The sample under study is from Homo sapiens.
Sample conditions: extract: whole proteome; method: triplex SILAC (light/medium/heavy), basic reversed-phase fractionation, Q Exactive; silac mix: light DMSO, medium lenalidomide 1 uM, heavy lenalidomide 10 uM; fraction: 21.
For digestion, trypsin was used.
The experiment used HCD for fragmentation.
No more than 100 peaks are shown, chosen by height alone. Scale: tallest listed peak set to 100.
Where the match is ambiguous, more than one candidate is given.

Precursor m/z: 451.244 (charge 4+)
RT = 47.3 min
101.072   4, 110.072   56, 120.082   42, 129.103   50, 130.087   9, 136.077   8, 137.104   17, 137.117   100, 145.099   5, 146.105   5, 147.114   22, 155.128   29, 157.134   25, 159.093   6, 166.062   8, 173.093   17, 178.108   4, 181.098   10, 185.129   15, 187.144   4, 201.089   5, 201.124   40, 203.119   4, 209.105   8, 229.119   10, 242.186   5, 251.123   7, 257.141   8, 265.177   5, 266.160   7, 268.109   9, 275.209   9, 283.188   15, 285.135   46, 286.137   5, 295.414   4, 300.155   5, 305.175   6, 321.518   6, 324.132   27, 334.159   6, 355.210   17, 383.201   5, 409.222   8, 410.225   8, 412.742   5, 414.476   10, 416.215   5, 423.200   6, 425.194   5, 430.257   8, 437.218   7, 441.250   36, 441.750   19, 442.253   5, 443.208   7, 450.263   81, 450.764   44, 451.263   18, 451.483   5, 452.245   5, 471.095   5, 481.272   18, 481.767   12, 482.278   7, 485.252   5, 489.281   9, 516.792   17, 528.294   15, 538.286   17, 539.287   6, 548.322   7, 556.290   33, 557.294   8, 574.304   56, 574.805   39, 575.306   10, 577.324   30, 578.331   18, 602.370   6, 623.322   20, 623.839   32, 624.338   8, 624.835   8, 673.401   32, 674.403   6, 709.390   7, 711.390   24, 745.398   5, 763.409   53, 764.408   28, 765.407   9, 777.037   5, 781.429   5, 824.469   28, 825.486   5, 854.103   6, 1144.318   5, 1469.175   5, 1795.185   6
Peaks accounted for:
  110.072 imm(H)
  574.304 y9++
  129.103 y1-H2O
  285.135 b2
  120.082 imm(F)
  574.805 y9++ iso1
  556.290 b5
  623.839 y10++
  824.469 y6
  324.132 int(DAH)
  711.390 y5
  147.114 y1
  481.272 y7++
  516.792 y8++
  538.286 b5-H2O
  528.294 a5
  414.476 y14++++
  575.306 y9++ iso2
  130.087 y1-NH3
  275.209 y2
  409.222 int(HTGL)
  136.077 imm(Y)
  557.294 b5 iso1
  257.141 a2
  624.835 y10++ iso2
  624.338 y10++ iso1
  548.322 y4
  443.208 b4
  437.218 int(DAHL)
  423.200 int(VDAH)
  539.287 b5-H2O iso1
  412.742 y6++
  383.201 y9+++
  485.252 int(AHLY)
  425.194 b4-H2O
  286.137 b2 iso1
Sequences that fit:
* FHTGLVDAHLYC(cam)LKK, near certain
PTMs: carbamidomethylation on C12; Molecular formula: C83H128N22O21S; Bond coverage: 12 of 14; Protein's organism: Homo sapiens; Observed mass: 1800.947 Da; Order not shown by the fragments: T3-G4, C12-L13